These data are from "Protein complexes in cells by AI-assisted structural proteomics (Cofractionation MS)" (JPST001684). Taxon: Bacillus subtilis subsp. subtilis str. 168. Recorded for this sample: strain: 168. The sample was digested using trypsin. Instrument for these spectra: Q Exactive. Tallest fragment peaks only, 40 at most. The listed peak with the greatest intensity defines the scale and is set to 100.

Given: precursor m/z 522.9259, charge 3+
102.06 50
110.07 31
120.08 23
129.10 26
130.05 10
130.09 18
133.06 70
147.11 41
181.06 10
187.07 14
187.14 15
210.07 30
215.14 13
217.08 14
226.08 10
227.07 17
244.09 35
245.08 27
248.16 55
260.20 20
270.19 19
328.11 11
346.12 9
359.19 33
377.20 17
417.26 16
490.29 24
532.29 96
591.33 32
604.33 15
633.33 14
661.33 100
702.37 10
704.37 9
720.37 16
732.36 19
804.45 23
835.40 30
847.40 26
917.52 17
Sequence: RLFDEADETLETK (0.99)
Modifications: none | Mass error: -0.9 ppm | Cleavages seen: 11 of 12 | Protein match: Malonyl CoA-acyl carrier protein transacylase (fabD, P71019) | Position in protein: 31-43 | Taxon: Bacillus subtilis | Measured neutral mass: 1565.756 Da | Residues the ladder does not order: R1-L2
Fragment ions:
  102.06 Imm-E
  120.08 Imm-F
  129.10 y1-H2O+
  130.09 y1-NH3+
  147.11 y1+
  187.07 internal-AD
  187.14 internal-TL-CO
  215.14 internal-TL
  217.08 internal-DE-CO
  227.07 internal-DE-H2O
  245.08 internal-DE
  248.16 y2+
  270.19 b2+
  328.11 internal-DET-H2O
  346.12 internal-DET
  359.19 y3-H2O+
  377.20 y3+
  417.26 b3+
  490.29 y4+
  532.29 b4+
  591.33 y5+
  633.33 a5+
  661.33 b5+
  702.37 y6-H2O+
  704.37 a6+
  720.37 y6+
  732.36 b6+
  835.40 y7+
  847.40 b7+